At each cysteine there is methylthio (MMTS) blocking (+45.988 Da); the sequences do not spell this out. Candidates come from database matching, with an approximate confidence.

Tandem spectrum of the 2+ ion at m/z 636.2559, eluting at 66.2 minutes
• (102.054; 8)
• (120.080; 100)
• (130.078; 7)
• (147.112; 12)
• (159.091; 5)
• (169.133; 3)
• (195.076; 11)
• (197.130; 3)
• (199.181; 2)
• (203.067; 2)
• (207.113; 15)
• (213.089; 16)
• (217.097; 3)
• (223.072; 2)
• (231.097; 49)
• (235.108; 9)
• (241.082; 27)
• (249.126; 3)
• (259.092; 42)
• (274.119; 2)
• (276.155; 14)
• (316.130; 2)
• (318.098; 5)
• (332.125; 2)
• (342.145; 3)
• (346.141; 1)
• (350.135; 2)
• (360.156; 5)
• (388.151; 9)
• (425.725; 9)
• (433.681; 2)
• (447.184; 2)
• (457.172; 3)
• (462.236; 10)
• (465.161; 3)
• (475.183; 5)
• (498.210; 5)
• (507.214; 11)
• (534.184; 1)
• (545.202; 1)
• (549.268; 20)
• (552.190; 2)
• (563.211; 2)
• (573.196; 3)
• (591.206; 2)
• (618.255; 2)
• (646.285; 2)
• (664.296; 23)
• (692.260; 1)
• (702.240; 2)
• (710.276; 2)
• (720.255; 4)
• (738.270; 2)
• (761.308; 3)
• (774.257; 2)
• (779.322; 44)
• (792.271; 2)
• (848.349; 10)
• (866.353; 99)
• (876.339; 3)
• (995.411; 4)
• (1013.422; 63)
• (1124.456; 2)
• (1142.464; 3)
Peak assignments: 147.112 -> y1 +K | 276.155 -> y2 +E | 462.236 -> y3 +W | 549.268 -> y4 +S | 664.296 -> y5 +D | 779.322 -> y6 +D | 866.353 -> y7 +S | 433.681 -> y7++ | 1013.422 -> y8 +F | 507.214 -> y8++ | 1142.464 -> y9 +E | 259.092 -> b2 +EE | 646.285 -> y5-H2O | 761.308 -> y6-H2O | 848.349 -> y7-H2O | 995.411 -> y8-H2O | 498.210 -> y8-H2O++ | 1124.456 -> y9-H2O | 241.082 -> b2-H2O | 388.151 -> b3-H2O | 475.183 -> b4-H2O | 792.271 -> b7-H2O | 102.054 -> a1 | 231.097 -> a2 | 203.067 -> int SD | 207.113 -> int FS-CO | 217.097 -> int FS-H2O | 235.108 -> int FS | 274.119 -> int SW | 316.130 -> int WE | 332.125 -> int FSD-H2O | 350.135 -> int FSD | 465.161 -> int FSDD | 120.080 -> F immonium | 159.091 -> W immonium
Leading candidate: EEFSDDSWEK [confident, 99%]
Modifications: none
Formula: C55H74N12O23
Bond coverage: 9 of 9
Source protein: Calreticulin (crt, Q0VJ74)
Position in protein: 22-31
Protein's organism: Heligmosomoides polygyrus
Precursor neutral mass: 1270.497 Da
Order not fixed by the main ion series: none

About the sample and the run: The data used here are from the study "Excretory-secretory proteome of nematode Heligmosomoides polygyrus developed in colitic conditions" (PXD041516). organism=Heligmosomoides polygyrus bakeri. The protease here was trypsin. Instrument of acquisition: LTQ Orbitrap Elite.